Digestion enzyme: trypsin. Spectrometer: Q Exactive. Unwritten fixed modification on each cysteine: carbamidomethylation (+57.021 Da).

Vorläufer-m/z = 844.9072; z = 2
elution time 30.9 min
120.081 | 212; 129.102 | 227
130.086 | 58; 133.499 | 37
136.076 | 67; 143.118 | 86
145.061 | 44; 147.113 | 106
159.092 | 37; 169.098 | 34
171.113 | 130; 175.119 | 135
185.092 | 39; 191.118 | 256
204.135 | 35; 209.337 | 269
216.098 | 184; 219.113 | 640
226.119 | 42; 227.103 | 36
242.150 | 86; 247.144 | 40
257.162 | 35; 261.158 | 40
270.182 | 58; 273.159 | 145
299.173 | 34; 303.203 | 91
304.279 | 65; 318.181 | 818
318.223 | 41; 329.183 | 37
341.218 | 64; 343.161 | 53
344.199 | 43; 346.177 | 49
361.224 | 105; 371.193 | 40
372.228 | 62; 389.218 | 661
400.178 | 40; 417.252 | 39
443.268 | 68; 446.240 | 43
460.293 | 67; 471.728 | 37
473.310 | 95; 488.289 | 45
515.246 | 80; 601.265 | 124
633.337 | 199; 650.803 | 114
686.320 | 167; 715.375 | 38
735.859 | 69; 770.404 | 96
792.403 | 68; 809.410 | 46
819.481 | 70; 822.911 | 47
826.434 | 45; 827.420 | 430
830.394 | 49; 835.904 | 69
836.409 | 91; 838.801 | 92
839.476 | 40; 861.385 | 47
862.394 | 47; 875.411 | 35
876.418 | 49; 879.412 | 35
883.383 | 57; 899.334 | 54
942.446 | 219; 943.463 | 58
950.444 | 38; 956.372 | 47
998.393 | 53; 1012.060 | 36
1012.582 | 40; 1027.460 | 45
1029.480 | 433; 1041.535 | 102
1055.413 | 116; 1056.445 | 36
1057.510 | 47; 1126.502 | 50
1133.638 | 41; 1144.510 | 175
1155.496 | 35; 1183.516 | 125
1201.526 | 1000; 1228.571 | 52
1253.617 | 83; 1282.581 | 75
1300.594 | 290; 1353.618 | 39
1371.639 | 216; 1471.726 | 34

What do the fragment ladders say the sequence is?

A precursor at m/z 844.9072 with charge 2+ means a neutral mass of 1687.800 Da.

Reading from the C-terminal end, the y series starts at water plus a proton (19.018):
y1 147.113: +128.095 = K
y(n) 303.203: +156.090 = a gap consistent with R, or G + V
y(n) 473.310: +170.107 = a gap consistent with A + V, or G + L/I
y(n) 633.337: +160.027 = C(+57.02)
y(n) 770.404: +137.067 = H
y(n) 827.420: +57.016 = G
y(n) 942.446: +115.026 = a mass that would fit D
y(n) 1029.480: +87.034 = S
y(n) 1144.510: +115.030 = D
y(n) 1201.526: +57.016 = G
y(n) 1300.594: +99.068 = V
y(n) 1371.639: +71.045 = A
Delta mass, final y ion to intact peptide (MH+): 317.17 = an open gap

The b series is read from the N-terminus and starts from a proton (1.007):
b2 219.113: +218.106 = a gap consistent with A + F
b3 318.181: +99.068 = V
b4 389.218: +71.037 = A
b5 488.289: +99.071 = V
b(n) 862.394: +374.105 = an open gap

These steps get as far as [218.106 Da]VAVGDS[115.026 Da]GHC[170.107 Da][156.090 Da]K, leaving the gaps open.

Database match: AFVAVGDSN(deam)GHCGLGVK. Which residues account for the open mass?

218.106: AF, 218.106 by calculation
115.026: N(deam), 115.027 by calculation
170.107: GL, 170.106 by calculation
156.090: GV, 156.090 by calculation
Calculated mass 1687.799 Da; observed 1687.800 Da.

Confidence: very strong
What each peak is: 147.113: y1 | 303.203: y3 | 473.310: y5 | 633.337: y6 | 770.404: y7 | 827.420: y8 | 942.446: y9 | 471.728: y9²⁺ | 1029.480: y10 | 515.246: y10²⁺ | 1144.510: y11 | 1201.526: y12 | 601.265: y12²⁺ | 1300.594: y13 | 650.803: y13²⁺ | 1371.639: y14 | 686.320: y14²⁺ | 735.859: y15²⁺ | 219.113: b2 | 318.181: b3 | 389.218: b4 | 488.289: b5 | 862.394: b9 | 129.102: y1-H2O | 130.086: y1-NH3 | 1126.502: y11-H2O | 1183.516: y12-H2O | 1282.581: y13-H2O | 1353.618: y14-H2O | 191.118: a2 | 361.224: a4 | 460.293: a5 | 835.904: precursor-H2O²⁺ | 143.118: internal VA-CO | 171.113: internal VA | 247.144: internal FV | 270.182: internal VAV | 343.161: internal AVGD | 417.252: internal FVAV | 120.081: imm. F | 836.409: precursor-H2O²⁺ M+1